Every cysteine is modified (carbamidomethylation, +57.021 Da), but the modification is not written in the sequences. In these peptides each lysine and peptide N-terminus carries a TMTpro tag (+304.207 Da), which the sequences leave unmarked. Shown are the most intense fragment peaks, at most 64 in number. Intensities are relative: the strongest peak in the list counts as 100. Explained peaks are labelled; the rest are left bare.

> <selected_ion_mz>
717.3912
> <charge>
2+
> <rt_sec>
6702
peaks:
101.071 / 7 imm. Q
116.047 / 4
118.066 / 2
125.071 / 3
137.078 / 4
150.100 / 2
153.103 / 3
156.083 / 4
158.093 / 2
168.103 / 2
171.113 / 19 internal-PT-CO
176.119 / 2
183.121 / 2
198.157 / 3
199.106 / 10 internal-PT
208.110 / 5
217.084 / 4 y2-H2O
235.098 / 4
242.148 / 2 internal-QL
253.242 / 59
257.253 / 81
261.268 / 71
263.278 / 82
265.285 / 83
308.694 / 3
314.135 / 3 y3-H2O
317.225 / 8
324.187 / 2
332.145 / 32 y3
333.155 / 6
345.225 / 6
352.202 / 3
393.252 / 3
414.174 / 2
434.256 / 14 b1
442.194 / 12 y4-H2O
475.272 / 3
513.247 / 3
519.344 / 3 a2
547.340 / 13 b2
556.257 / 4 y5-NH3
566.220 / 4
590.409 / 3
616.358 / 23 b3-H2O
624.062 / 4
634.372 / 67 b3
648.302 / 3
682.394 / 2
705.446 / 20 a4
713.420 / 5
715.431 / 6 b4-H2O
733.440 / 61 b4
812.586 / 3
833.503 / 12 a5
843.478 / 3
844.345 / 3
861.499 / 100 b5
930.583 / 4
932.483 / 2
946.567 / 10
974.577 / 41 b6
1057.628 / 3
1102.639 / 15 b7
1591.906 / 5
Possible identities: {"ELSVQLQPTD": "99%"}
Modifications: only the fixed ones | Molecular formula: C56[13C]7H105N13[15N]2O22 | Share of listed intensity explained: 48% | Precursor neutral mass: 1432.768 Da | Specificity: one end was not made by the enzyme

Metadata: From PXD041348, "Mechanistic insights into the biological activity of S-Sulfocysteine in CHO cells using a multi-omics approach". Sampled organism(s): Cricetulus griseus. Experimental condition: run type: fraction series; strain: CHO-K1 GS; material: cells; extract: tryptic peptides, high pH reversed-phase fraction; fraction: fraction 1. Digested with trypsin. What were the spectra measured on? timsTOF Pro.